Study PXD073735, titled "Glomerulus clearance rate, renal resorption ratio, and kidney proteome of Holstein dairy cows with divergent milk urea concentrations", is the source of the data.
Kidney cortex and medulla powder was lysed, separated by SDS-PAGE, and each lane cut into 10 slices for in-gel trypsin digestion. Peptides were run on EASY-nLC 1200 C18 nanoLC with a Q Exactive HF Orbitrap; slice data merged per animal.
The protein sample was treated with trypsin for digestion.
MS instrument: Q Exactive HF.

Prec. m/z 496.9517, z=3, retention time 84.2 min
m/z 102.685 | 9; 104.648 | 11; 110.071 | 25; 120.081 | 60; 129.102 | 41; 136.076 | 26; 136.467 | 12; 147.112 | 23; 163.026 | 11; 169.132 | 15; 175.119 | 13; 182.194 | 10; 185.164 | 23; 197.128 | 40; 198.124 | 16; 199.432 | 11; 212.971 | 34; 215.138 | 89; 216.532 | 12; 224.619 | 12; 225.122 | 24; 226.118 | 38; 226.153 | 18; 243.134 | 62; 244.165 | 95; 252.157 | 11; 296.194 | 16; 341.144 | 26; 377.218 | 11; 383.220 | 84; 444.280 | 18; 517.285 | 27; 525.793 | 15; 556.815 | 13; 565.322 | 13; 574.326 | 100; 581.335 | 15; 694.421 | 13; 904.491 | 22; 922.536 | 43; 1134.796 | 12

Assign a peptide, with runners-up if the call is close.
ELVPQDILHSLPK
Confidence in the match: almost certain, 99%

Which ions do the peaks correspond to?
110.07  imm(H)
129.10  y1-18
147.11  y1
169.13  int(VP-28)
197.13  int(VP)
198.12  int(PQ-28)
215.14  a2
225.12  b2-18
226.12  int(PQ)
226.15  y2-18
243.13  b2
244.17  y2
341.14  int(PQD)
383.22  y10^3
444.28  y4
517.29  y9-17^2
525.79  y9^2
565.32  y10-18^2
574.33  y10^2
581.34  y5
694.42  y6
922.54  y8